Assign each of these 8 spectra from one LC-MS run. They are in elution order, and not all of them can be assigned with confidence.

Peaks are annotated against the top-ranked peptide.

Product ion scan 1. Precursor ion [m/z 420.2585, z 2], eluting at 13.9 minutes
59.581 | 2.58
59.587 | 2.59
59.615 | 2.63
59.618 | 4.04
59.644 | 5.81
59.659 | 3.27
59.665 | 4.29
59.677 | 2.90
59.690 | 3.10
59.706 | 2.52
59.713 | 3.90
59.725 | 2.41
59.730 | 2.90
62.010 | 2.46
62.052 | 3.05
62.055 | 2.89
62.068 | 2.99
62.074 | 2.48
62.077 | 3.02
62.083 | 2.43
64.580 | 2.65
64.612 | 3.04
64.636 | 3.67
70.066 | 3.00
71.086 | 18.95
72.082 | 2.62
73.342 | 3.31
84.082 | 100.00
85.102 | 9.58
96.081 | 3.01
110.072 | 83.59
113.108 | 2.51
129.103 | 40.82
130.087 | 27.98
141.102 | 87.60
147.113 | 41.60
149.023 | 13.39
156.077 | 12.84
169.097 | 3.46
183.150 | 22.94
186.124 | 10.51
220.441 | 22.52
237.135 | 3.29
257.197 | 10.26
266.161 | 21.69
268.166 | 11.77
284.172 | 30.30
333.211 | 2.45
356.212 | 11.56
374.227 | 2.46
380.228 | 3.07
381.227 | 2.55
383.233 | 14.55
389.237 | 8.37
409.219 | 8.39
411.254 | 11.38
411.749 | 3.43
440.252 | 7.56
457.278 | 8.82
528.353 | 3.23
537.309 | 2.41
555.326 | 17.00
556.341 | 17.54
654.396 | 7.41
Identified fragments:
ion	m/z
y1	147.113
y2	284.172
y5	555.326
y6	654.396
b4	457.278
b5	556.341
y1-H2O	129.103
y1-NH3	130.087
y2-H2O	266.161
y5-H2O	537.309
b2-NH3	268.166
b4-NH3	440.252
a2	257.197
a5	528.353
precursor-H2O 2+	411.254
precursor-NH3 2+	411.749
int. TAVH	409.219
imm. V	72.082
imm. K-NH3	84.082
imm. H	110.072
First choice: K(+57.02)VTAVHK
ID confidence: 70%
Runners-up: (+57.02)-KVTAVHK (15%)
Protein match: Isocitric dehydrogenase subunit beta (Idh3b, Q9VD58)
Protein positions: 201-207
Protein's organism: Drosophila melanogaster

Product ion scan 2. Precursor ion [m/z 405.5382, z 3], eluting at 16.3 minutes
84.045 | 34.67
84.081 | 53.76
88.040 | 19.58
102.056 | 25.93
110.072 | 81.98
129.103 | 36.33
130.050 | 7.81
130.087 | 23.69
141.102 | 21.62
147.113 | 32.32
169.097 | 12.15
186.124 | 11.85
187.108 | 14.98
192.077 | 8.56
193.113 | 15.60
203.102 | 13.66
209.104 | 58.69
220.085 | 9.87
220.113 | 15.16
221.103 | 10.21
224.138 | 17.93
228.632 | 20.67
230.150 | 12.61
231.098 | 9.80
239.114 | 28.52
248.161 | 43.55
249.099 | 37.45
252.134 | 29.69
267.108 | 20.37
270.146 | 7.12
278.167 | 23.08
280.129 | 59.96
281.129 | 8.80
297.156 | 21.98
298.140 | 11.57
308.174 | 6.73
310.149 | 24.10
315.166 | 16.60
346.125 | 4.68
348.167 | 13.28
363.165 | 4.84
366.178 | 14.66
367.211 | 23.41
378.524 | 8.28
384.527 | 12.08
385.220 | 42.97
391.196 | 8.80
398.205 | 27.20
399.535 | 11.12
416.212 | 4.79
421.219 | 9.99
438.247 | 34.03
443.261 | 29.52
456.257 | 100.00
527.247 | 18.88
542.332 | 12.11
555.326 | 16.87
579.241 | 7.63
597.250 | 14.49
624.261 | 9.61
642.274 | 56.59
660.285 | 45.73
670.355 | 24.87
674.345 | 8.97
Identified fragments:
ion	m/z
y1	147.113
y2	248.161
y3	385.220
y3 2+	193.113
y4	456.257
y4 2+	228.632
y5	555.326
y5 2+	278.167
y6	670.355
b2	315.166
b3	416.212
b5	660.285
y1-H2O	129.103
y1-NH3	130.087
y2-H2O	230.150
y3-H2O	367.211
y4-H2O	438.247
y7-H2O 2+	391.196
b2-H2O	297.156
b2-NH3	298.140
b3-H2O	398.205
b4-H2O	527.247
b5-H2O	642.274
a1	102.056
precursor-H2O 3+	399.535
int. TE-CO	203.102
int. AH	209.104
int. HT-H2O	221.103
int. TE	231.098
int. HT	239.114
int. VAH	308.174
int. AHT	310.149
int. TED	346.125
imm. E-H2O	84.045
imm. K-NH3	84.081
imm. D	88.040
imm. H	110.072
First choice: EK(+57.02)TEDVAHTK
ID confidence: 60%
Runners-up: (+57.02)-EKTEDVAHTK (10%); none of these (30%)

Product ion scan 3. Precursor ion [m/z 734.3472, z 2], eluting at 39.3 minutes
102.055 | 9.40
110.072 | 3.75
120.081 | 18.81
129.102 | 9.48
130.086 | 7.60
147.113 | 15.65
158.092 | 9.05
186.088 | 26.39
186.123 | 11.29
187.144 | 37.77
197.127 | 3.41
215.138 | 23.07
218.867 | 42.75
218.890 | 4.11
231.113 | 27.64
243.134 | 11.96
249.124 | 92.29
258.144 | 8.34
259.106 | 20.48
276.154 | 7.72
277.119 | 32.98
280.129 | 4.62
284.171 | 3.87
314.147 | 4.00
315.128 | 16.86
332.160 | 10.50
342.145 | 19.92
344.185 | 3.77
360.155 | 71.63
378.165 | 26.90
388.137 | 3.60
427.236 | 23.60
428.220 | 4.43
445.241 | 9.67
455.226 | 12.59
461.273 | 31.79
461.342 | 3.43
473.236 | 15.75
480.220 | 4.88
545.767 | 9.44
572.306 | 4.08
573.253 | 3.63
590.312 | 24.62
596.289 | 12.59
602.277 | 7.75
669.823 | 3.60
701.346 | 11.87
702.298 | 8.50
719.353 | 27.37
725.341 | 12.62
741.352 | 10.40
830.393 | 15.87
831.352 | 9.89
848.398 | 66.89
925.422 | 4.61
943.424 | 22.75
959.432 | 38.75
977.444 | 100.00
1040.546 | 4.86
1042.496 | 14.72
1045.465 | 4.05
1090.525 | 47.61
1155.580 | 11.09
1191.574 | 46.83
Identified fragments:
ion	m/z
y1	147.113
y2	276.154
y3	461.273
y4	590.312
y5	719.353
y6	848.398
y7	977.444
y8	1090.525
y8 2+	545.767
y9	1191.574
y9 2+	596.289
y10 2+	669.823
b2	277.119
b3	378.165
y1-H2O	129.102
y1-NH3	130.086
y2-H2O	258.144
y4-H2O	572.306
y5-H2O	701.346
y6-H2O	830.393
y7-H2O	959.432
y7-H2O 2+	480.220
b2-H2O	259.106
b3-H2O	360.155
b4-H2O	473.236
b5-H2O	602.277
a1	102.055
a2	249.124
precursor-H2O 2+	725.341
int. TL-CO	187.144
int. TL-H2O	197.127
int. TL	215.138
int. LE	243.134
int. EEE	388.137
int. EEEK(+57.02)	573.253
imm. F	120.081
First choice: EFTLEEEEK(+57.02)EK
ID confidence: 75%
Runners-up: none of these (25%)

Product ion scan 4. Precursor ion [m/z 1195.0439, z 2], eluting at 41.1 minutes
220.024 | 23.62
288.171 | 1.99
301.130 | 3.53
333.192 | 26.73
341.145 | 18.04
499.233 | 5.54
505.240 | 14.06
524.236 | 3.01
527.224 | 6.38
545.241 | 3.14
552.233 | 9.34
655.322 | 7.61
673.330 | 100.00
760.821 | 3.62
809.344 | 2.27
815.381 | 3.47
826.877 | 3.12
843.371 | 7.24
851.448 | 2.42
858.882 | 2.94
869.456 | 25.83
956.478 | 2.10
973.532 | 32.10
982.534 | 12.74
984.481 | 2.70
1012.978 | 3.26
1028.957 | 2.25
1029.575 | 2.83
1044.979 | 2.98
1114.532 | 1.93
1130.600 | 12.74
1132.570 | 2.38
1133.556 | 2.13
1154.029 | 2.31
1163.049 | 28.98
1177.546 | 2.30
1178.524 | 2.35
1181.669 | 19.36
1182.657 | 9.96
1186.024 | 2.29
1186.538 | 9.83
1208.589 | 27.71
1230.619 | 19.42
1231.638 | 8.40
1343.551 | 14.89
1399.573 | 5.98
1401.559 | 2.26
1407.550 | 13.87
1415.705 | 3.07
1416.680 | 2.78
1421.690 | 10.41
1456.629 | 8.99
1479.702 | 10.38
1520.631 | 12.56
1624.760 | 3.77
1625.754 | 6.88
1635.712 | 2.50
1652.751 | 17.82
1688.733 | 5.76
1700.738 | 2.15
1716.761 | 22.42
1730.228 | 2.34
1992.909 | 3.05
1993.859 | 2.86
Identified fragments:
ion	m/z
y2	333.192
y4	505.240
y6	673.330
y8	869.456
y9	982.534
y20 2+	1044.979
b2	301.130
b5	552.233
b8	843.371
b13	1407.550
b14	1520.631
b14 2+	760.821
b15 2+	809.344
b16	1716.761
b16 2+	858.882
b20 2+	1028.957
y6-H2O	655.322
y8-H2O	851.448
y20-CH4SO 2+	1012.978
b13-CH4SO	1343.551
b14-CH4SO	1456.629
b16-CH4SO	1652.751
b20-CH4SO	1992.909
a5	524.236
precursor-CH4SO 2+	1163.049
precursor-H2O 2+	1186.024
precursor-NH3 2+	1186.538
int. PAGD	341.145
int. PAGDW	527.224
First choice: YHGGHGPHSTM(+15.99)NDLPVPAGDWK
ID confidence: 90%
Chemical formula: C105H149N31O32S
Monoisotopic mass: 2388.0706 Da
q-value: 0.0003
Protein match: RH19679p (COX7B, Q9VVG5)
Protein positions: 24-45
Protein's organism: Drosophila melanogaster
Peptide ends: one end was not made by the enzyme

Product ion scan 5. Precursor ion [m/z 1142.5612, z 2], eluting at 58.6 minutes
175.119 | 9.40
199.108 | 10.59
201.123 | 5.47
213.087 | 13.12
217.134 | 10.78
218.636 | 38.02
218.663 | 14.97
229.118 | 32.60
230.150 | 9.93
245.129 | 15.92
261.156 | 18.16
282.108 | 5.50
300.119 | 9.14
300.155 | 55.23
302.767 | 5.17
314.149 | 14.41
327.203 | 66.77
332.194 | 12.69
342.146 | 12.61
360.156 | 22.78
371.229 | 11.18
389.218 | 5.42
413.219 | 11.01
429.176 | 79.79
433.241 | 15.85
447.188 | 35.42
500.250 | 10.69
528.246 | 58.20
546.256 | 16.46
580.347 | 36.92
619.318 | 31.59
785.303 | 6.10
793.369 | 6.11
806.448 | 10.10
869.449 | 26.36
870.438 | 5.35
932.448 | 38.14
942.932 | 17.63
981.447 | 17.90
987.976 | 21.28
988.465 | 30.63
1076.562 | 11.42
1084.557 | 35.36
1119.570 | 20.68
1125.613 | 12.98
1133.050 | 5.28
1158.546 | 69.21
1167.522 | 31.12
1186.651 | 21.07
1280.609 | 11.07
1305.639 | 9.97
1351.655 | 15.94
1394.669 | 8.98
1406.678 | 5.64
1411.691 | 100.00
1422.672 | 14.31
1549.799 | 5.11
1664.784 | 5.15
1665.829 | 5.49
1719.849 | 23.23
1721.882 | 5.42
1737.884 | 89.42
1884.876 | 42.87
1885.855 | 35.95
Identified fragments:
ion	m/z
y2	261.156
y3	332.194
y4	433.241
y5	619.318
y8	932.448
y10	1158.546
y13	1411.691
y16	1737.884
y16 2+	869.449
y20 2+	1084.557
b2	213.087
b3	360.156
b4	447.188
b5	546.256
b15	1549.799
y13-NH3	1394.669
b3-H2O	342.146
b4-H2O	429.176
b5-H2O	528.246
int. PT	199.108
int. PF-CO	217.134
int. TK	230.150
int. PF	245.129
int. PTK	327.203
int. PTKPGV	580.347
First choice: DPFSVPTKPGVPEPTDWTANK selected as M+1
ID confidence: 90%
Chemical formula: C104H155N25O33
Monoisotopic mass: 2282.1219 Da
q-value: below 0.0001
Protein match: Bent, isoform F (bt, D1YSG0)
Protein positions: 4579-4599
Protein's organism: Drosophila melanogaster

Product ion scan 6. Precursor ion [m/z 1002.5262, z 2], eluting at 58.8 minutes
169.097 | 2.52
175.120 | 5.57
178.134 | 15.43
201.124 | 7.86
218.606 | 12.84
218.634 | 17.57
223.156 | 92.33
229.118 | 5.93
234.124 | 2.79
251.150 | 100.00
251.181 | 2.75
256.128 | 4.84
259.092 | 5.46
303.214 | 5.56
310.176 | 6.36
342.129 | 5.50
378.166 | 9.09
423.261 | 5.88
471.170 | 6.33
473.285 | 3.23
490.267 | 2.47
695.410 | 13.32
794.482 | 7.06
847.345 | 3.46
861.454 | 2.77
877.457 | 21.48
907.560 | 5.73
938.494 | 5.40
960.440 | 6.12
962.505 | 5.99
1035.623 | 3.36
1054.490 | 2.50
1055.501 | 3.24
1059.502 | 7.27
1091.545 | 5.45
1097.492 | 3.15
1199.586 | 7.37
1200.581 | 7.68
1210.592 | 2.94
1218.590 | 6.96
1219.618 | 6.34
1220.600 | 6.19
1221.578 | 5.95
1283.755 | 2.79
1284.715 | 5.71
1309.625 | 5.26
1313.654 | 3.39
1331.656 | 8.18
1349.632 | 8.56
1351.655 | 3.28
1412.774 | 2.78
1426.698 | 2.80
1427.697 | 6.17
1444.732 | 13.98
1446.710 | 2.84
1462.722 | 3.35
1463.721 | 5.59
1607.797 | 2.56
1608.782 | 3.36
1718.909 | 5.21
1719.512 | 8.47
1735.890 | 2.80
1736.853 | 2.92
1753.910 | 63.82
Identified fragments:
ion	m/z
y2	310.176
y3	423.261
y5	695.410
y6	794.482
y7	907.560
y8	1035.623
y10	1283.755
y11	1412.774
y14	1753.910
y14 2+	877.457
b2	251.150
b9	1097.492
b10	1210.592
b11	1309.625
y14-H2O	1735.890
y14-NH3	1736.853
a2	223.156
int. PED	342.129
int. ETF	378.166
int. PEDE	471.170
int. TFQL	490.267
First choice: HLPEDETFQLVSK(+57.02)IYK
ID confidence: 75%
Runners-up: none of these (25%)

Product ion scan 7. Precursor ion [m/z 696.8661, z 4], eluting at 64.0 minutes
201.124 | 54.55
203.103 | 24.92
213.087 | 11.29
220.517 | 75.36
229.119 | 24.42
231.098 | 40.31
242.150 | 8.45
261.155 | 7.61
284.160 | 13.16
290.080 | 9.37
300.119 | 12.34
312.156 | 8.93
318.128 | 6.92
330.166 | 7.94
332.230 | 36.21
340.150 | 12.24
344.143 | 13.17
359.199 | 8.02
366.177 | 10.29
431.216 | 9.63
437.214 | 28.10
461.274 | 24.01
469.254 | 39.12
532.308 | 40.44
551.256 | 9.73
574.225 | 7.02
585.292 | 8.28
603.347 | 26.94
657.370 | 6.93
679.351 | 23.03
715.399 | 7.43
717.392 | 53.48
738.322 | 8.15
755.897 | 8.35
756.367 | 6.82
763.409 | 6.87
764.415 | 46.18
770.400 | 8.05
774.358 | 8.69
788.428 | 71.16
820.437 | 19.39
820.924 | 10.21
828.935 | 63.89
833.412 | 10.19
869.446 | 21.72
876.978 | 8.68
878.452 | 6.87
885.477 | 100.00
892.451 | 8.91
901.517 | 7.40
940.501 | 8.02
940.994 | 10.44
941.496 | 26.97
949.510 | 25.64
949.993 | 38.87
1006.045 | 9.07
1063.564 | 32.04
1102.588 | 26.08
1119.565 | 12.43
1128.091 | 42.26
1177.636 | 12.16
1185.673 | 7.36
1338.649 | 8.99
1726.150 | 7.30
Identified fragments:
ion	m/z
y2	332.230
y3	461.274
y4	532.308
y5	603.347
y6	717.392
y6 2+	359.199
y7	788.428
y8	901.517
y12 2+	657.370
y14 2+	764.415
y15 2+	828.935
y16 2+	885.477
y17 2+	949.510
y18 2+	1006.045
y19 2+	1063.564
y20 2+	1128.091
y21 2+	1177.636
b2	201.124
b4	431.216
b7	774.358
y14-NH3 2+	755.897
y15-NH3 2+	820.437
y16-NH3 2+	876.978
y17-H2O 2+	940.501
y17-NH3 2+	940.994
y20-NH3 2+	1119.565
b3-H2O	284.160
int. TE-CO	203.103
int. TE-H2O	213.087
int. EV	229.119
int. TE	231.098
int. LQ	242.150
int. STE-H2O	300.119
int. TEV-H2O	312.156
int. STE	318.128
int. TEV	330.166
int. VED	344.143
First choice: LSTEVEDLQLEVDRANAIANAAEK(+57.02)K
ID confidence: 65%
Runners-up: LSTEVEDLQLEVDRANAIANAAEKK(+57.02) (5%); none of these (30%)

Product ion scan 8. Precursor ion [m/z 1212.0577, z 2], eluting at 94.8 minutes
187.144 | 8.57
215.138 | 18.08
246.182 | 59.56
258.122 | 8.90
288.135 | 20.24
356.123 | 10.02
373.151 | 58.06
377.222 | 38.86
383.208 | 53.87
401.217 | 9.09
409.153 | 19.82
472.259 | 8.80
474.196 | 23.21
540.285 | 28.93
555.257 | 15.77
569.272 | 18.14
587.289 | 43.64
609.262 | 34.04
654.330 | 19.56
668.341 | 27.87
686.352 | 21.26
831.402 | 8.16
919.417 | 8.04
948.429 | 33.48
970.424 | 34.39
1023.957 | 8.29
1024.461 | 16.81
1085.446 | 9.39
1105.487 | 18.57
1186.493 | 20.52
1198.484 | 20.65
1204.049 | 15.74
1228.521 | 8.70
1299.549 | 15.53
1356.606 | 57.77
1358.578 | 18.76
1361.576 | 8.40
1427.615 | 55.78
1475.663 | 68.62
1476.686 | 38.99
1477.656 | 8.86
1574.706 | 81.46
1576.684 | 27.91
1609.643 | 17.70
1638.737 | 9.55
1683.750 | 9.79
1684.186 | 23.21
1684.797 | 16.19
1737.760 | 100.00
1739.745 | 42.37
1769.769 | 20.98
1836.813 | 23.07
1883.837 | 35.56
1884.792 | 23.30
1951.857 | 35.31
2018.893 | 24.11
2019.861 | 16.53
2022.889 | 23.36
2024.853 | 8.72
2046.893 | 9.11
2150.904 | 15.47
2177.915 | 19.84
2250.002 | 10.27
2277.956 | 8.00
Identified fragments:
ion	m/z
y2	246.182
y3	377.222
y4	540.285
y5	654.330
y7	948.429
y8	1085.446
y9	1186.493
y10	1299.549
y11	1356.606
y12	1427.615
y13	1574.706
y14	1737.760
y15	1836.813
y16	1951.857
y17	2022.889
b2	215.138
b3	401.217
b4	472.259
b5	587.289
b6	686.352
b13	1475.663
b14	1638.737
b15	1769.769
b16	1883.837
b17	2046.893
b18	2177.915
b3-H2O	383.208
b5-H2O	569.272
b6-H2O	668.341
b7-H2O	831.402
a2	187.144
a17	2018.893
int. WA	258.122
int. TW	288.135
int. WAD	373.151
int. YMN	409.153
int. TWAD	474.196
First choice: LTWADVYFAGITDYMNYMVK plus a sodium ion in place of a proton (+21.982 Da), site not determined
ID confidence: 90%
Protein match: Glutathione S-transferase S1 (GstS1, P41043)
Protein positions: 195-214
Protein's organism: Drosophila melanogaster

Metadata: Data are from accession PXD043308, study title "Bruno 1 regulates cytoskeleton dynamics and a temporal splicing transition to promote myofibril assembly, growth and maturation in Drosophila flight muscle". Sample source (organism): Drosophila melanogaster. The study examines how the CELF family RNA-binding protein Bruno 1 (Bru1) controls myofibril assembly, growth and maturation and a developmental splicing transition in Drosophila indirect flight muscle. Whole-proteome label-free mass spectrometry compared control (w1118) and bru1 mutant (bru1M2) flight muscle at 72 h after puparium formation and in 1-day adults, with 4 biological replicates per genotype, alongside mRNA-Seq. The proteins underwent trypsin digestion. Instrument used: Q Exactive HF. Fragmentation used: HCD.